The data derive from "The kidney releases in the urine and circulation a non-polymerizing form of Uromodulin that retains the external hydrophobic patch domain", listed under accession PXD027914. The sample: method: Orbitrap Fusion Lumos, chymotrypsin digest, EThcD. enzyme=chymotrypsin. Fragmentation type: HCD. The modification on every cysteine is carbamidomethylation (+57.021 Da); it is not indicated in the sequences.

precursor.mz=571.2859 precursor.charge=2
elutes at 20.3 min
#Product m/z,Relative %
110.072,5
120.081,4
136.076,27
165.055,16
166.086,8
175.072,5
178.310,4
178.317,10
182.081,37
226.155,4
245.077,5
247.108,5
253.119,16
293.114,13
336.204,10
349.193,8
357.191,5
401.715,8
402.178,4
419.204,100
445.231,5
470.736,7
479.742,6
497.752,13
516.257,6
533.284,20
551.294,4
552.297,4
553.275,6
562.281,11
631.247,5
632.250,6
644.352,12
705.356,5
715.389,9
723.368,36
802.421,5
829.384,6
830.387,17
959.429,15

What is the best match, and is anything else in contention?
* RFDPKASSSF, probability 99%

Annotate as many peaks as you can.
120.081 is imm(F); 166.086 is y1; 175.072 is int(SS); 226.155 is int(PK); 253.119 is y2; 349.193 is b6-H2O++; 401.715 is b7++; 402.178 is b3-NH3; 419.204 is b3; 445.231 is b8++; 479.742 is b9-H2O++; 516.257 is b4; 562.281 is p-H2O++; 644.352 is b5; 705.356 is y7-H2O; 715.389 is b6; 723.368 is y7; 802.421 is b7

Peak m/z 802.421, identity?
m/z 802.421: b7, the first 7 residues (RFDPKAS), charge 1+.

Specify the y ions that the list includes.
y1, y2 and y7.

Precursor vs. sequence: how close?
Theoretical m/z = 571.2855, thus error = +0.8 ppm.

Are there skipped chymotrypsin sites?
1: after F2.